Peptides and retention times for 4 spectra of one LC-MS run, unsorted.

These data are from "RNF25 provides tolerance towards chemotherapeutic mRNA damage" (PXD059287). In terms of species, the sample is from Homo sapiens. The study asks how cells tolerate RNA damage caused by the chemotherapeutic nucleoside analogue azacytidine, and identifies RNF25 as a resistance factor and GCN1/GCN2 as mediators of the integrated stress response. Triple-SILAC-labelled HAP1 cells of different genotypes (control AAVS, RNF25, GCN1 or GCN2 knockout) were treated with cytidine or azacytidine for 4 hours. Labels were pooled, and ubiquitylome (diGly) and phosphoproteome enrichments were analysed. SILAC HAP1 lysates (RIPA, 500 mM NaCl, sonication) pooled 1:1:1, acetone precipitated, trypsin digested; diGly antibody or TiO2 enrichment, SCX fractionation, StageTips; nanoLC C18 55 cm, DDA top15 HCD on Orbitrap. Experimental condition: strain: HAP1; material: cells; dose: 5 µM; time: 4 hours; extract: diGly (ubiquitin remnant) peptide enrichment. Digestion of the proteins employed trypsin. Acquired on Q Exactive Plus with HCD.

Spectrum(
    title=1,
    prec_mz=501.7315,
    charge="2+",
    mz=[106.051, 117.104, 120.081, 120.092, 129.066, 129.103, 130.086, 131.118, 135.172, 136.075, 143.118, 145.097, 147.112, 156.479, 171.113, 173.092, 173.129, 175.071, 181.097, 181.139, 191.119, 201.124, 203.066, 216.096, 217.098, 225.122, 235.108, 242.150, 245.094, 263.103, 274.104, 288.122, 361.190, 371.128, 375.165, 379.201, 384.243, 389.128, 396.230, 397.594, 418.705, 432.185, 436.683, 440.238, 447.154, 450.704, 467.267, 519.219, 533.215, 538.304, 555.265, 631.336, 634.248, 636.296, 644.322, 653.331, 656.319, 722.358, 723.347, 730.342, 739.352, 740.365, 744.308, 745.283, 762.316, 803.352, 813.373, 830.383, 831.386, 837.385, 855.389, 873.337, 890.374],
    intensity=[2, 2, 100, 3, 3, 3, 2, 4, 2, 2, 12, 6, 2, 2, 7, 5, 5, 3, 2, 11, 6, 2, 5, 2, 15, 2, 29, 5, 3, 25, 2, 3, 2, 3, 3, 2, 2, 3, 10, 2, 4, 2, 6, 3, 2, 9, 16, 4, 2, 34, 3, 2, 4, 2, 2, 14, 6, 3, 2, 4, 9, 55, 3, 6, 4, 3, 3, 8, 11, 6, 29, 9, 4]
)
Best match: FDSDAASQR[+6.0201]
ID confidence: secure
Fragment matches: 120.081 imm. F; 175.071 int(DS-CO); 181.139 y1+; 203.066 int(DS); 216.096 int(SQ); 235.108 a2+; 245.094 b2-H2O+; 263.103 b2+; 274.104 int(SDA); 379.201 y3-NH3+; 389.128 int(DSDA); 396.230 y3+; 447.154 b4-H2O+; 467.267 y4+; 538.304 y5+; 653.331 y6+; 722.358 y7-H2O+; 740.365 y7+; 837.385 y8-H2O+; 855.389 y8+
Retention time: 19.2 min

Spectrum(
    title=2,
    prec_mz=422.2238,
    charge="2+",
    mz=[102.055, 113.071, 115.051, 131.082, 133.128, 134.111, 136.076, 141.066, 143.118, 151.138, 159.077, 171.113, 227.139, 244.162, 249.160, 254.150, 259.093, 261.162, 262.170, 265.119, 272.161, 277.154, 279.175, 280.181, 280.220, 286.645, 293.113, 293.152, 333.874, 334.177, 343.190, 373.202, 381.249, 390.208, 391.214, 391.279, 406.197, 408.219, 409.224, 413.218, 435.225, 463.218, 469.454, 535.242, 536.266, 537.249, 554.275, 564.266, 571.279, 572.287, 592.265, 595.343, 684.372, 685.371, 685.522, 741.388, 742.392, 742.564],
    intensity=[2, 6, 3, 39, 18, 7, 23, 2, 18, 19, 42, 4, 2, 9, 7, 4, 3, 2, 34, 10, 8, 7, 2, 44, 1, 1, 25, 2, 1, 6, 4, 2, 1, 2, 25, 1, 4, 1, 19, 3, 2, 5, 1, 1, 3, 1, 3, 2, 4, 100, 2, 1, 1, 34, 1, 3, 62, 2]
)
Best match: TGIYEEK[+4.0251]
ID confidence: secure
Fragment matches: 102.055 imm. E; 131.082 a2+; 133.128 y1-H2O+; 134.111 y1-NH3+; 136.076 imm. Y; 141.066 b2-H2O+; 143.118 int(GI-CO); 151.138 y1+; 159.077 b2+; 171.113 int(GI); 249.160 int(IY-CO); 254.150 b3-H2O+; 259.093 int(EE); 262.170 y2-H2O+; 265.119 int(YE-CO); 272.161 b3+; 277.154 int(IY); 280.181 y2+; 286.645 y4++; 293.113 int(YE); 334.177 int(GIY); 343.190 y5++; 391.214 y3-H2O+; 406.197 int(IYE); 409.224 y3+; 413.218 prec-H2O++; 435.225 b4+; 463.218 int(GIYE); 535.242 int(IYEE); 554.275 y4-H2O+; 564.266 b5+; 572.287 y4+; 685.371 y5+; 742.392 y6+
Retention time: 22.8 min

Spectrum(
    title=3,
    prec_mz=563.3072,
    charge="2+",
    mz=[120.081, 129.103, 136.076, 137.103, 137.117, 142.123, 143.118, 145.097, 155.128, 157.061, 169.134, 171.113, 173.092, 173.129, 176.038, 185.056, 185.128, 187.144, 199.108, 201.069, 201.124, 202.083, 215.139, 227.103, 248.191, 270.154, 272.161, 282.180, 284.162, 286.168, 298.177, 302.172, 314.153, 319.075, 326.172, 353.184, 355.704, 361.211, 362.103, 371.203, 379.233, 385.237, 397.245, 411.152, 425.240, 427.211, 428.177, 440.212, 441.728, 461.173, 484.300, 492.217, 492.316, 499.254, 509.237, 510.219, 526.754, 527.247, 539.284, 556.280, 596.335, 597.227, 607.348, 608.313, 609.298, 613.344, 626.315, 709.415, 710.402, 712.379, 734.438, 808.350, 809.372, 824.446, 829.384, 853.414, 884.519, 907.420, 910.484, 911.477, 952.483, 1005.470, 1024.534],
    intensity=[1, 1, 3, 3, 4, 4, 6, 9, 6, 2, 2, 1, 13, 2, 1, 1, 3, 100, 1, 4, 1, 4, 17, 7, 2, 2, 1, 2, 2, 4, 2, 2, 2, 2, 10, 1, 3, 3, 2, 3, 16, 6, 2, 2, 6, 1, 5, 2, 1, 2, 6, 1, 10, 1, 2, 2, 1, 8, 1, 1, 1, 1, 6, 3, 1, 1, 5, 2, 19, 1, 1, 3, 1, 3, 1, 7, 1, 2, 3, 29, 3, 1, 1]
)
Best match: TISNPEVVMK[+8.0142]
ID confidence: secure
Fragment matches: 137.117 y1-H2O+; 155.128 y1+; 173.129 int(IS-CO); 187.144 a2+; 199.108 int(PE-CO); 201.124 int(IS); 202.083 int(SN); 215.139 b2+; 227.103 int(PE); 284.162 b3-H2O+; 286.168 y2+; 302.172 b3+; 326.172 int(PEV); 355.704 y6++; 385.237 y3+; 425.240 int(PEVV); 428.177 int(SNPE); 440.212 int(NPEV); 556.280 int(PEVVM); 613.344 y5+; 710.402 y6+; 824.446 y7+; 911.477 y8+
Retention time: 38.9 min

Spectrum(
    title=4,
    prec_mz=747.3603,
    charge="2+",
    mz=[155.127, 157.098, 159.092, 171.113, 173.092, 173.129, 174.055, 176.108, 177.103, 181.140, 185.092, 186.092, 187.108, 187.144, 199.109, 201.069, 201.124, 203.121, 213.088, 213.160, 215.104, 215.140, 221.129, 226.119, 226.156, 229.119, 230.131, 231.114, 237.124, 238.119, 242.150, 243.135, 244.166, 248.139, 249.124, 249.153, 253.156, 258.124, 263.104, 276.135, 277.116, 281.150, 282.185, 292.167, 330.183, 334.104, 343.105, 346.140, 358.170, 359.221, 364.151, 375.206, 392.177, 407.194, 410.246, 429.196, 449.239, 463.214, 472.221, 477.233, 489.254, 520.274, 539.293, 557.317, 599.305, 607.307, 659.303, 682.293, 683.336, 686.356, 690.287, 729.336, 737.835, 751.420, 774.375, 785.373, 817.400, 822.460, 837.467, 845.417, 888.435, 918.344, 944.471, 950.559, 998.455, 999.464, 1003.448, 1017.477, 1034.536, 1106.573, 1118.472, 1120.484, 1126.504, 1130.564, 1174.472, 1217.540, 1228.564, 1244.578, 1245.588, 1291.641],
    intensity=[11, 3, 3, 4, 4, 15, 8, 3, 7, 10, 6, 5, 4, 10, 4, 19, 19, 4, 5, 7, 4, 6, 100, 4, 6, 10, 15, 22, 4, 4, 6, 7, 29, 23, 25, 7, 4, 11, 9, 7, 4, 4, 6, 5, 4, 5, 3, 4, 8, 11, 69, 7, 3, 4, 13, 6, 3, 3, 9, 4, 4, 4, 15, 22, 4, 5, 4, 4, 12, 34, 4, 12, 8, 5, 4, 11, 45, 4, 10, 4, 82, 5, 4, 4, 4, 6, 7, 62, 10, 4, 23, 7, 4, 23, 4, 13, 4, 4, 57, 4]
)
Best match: TFDLEAMFEQTR[+6.0201]
ID confidence: secure
Fragment matches: 181.140 y1+; 201.124 int(DL-CO); 215.140 int(LE-CO); 221.129 a2+; 229.119 int(DL); 231.114 b2-H2O+; 243.135 int(LE); 249.124 b2+; 263.104 int(FD); 277.116 int(FE); 282.185 y2+; 346.140 b3-H2O+; 364.151 b3+; 410.246 y3+; 429.196 int(DLEA); 449.239 a4+; 477.233 b4+; 539.293 y4+; 659.303 b6-H2O+; 686.356 y5+; 817.400 y6+; 888.435 y7+; 999.464 y8-H2O+; 1017.477 y8+; 1130.564 y9+; 1228.564 y10-NH3+; 1245.588 y10+
Retention time: 75.7 min